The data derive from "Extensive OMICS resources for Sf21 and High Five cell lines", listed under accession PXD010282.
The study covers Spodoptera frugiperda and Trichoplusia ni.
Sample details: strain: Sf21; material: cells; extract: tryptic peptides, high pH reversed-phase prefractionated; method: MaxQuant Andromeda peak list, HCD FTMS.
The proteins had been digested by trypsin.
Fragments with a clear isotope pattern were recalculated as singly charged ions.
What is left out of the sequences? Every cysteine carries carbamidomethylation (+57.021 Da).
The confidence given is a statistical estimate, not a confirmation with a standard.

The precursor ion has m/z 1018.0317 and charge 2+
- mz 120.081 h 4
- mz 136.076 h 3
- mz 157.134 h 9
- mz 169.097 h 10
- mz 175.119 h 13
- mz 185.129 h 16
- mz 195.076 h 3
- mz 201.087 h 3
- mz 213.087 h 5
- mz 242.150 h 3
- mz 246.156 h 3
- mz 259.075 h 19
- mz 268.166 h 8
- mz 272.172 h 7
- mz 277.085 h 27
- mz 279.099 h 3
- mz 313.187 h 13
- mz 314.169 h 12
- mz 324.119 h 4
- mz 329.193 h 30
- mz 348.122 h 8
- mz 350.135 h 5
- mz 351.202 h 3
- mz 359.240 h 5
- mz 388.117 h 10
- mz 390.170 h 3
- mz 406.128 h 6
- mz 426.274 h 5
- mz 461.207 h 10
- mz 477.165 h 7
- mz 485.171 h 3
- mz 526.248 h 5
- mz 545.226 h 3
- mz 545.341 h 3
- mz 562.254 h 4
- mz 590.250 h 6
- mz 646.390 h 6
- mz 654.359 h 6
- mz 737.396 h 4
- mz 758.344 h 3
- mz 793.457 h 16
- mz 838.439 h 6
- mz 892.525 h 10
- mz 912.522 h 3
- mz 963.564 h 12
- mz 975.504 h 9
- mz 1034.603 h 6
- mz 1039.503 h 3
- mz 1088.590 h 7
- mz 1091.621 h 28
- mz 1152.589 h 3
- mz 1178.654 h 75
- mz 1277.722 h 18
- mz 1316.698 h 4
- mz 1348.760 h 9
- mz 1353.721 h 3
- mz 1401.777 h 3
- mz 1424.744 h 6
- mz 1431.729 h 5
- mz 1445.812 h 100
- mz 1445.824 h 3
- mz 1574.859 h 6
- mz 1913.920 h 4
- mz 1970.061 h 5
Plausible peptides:
- LAEM[Oxidation]EPAVSGAAVFTSVLAR - almost certain, 99%
Modified residues: oxidation on M4
Monoisotopic mass: 2034.0456 Da
Error: +1.6 ppm
Bonds covered: 17 of 19
Neutral mass: 2034.049 Da
Residues whose order the peaks leave open: L1-A2, S16-V17
Ions assigned: 1445.812 y15, 1178.654 y12, 1091.621 y11, 277.085 int. EM[Oxidation], 259.075 int. EM[Oxidation]-H2O, 1277.722 y13, 793.457 y7, 185.129 b2, 175.119 y1, 963.564 y9, 314.169 b3, 169.097 int. PA, 892.525 y8, 388.117 int. EM[Oxidation]E-H2O, 461.207 b4, 157.134 a2, 1348.760 y14, 348.122 int. AEM[Oxidation], 268.166 int. PAV, 477.165 int. AEM[Oxidation]E, 406.128 int. EM[Oxidation]E, 646.390 y6, 590.250 b5, 1034.603 y10, 1574.859 y16, 359.240 y3, 526.248 b5-CH4SO, 562.254 a5, 120.081 F immonium, 545.341 y5, 242.150 int. AAV, 246.156 y2, 201.087 int. AE, 758.344 b7